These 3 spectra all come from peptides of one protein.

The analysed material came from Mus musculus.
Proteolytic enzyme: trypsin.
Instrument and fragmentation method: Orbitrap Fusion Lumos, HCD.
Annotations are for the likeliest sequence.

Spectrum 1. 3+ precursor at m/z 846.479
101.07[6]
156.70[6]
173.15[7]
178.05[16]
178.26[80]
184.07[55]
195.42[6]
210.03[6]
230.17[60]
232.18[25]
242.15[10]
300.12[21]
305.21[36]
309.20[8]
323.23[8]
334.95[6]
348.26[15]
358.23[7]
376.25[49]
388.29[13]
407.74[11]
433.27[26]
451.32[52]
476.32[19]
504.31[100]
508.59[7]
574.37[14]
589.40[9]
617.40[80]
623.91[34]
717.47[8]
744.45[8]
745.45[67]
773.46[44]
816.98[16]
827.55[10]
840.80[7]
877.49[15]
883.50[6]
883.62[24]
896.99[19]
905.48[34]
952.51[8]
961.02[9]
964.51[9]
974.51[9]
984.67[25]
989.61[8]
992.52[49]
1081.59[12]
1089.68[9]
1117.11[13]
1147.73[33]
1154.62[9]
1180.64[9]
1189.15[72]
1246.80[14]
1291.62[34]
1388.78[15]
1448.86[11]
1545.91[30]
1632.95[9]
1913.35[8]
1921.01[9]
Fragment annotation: 451.32 y1; 883.62 y2; 984.67 y3; 1147.73 y4; 574.37 y4^2; 1246.80 y5; 623.91 y5^2; 1448.86 y7; 1545.91 y8; 773.46 y8^2; 1632.95 y9; 816.98 y9^2; 896.99 y10^2; 961.02 y11^2; 1081.59 y14^2; 376.25 b1; 433.27 b2; 504.31 b3; 617.40 b4; 745.45 b5; 905.48 b6; 992.52 b7; 1291.62 b10; 952.51 y11-NH3^2; 974.51 b7-H2O; 348.26 a1; 476.32 a3; 589.40 a4; 877.49 a6; 840.80 p-NH3^3; 242.15 int. LQ; 300.12 int. PSD; 101.07 immonium Q; 305.21 intact tag
Assignment: [TMTpro]-AGALQC[Carbamidomethyl]SPSDVYTK[TMTpro]K[TMTpro] (0.99)

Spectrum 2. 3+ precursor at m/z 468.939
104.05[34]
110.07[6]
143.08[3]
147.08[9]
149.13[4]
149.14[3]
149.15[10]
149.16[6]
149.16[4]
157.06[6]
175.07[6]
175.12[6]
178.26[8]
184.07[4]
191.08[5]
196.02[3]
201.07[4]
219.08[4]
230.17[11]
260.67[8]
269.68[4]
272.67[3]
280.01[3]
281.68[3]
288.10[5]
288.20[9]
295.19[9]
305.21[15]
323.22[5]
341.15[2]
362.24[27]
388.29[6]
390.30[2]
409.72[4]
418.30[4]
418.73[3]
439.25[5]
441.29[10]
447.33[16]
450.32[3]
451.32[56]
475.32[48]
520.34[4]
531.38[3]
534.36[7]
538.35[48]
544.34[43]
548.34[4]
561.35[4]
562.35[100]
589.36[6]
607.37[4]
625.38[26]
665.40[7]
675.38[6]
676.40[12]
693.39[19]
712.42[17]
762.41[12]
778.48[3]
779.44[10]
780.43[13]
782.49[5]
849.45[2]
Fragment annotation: 451.32 y1; 538.35 y2; 269.68 y2^2; 625.38 y3; 712.42 y4; 362.24 b1; 475.32 b2; 562.35 b3; 693.39 b4; 520.34 y2-H2O; 260.67 y2-H2O^2; 607.37 y3-H2O; 544.34 b3-H2O; 675.38 b4-H2O; 762.41 b5-H2O; 849.45 b6-H2O; 447.33 a2; 534.36 a3; 665.40 a4; 147.08 int. SS-CO; 157.06 int. SS-H2O; 175.07 int. SS; 191.08 int. SM-CO; 201.07 int. SM-H2O; 219.08 int. SM; 104.05 immonium M; 305.21 intact tag
Assignment: [TMTpro]-GISMSSSK[TMTpro] (0.99)

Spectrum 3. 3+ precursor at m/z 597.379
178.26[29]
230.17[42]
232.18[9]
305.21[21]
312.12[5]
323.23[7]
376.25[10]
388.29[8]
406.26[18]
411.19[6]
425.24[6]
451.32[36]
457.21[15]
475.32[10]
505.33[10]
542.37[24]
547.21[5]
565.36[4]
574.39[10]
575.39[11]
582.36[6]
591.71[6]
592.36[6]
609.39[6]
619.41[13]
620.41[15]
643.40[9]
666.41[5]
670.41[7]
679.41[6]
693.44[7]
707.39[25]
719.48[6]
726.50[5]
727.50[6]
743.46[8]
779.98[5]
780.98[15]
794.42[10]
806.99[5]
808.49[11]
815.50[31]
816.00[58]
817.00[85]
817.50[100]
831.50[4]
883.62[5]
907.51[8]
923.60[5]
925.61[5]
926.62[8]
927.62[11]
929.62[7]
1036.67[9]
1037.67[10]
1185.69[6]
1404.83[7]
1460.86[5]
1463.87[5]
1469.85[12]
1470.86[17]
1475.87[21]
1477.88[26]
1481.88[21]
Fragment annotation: 451.32 y1; 883.62 y2; 542.37 y4^2; 643.40 y6^2; 406.26 b1; 505.33 b2; 592.36 b3; 707.39 b4; 794.42 b5; 907.51 b6; 670.41 b7^2; 305.21 intact tag
Assignment: [TMTpro]-TVSDSIK[TMTpro]K[TMTpro] (0.99)

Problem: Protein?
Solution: Talin-1 (Tln1, P26039).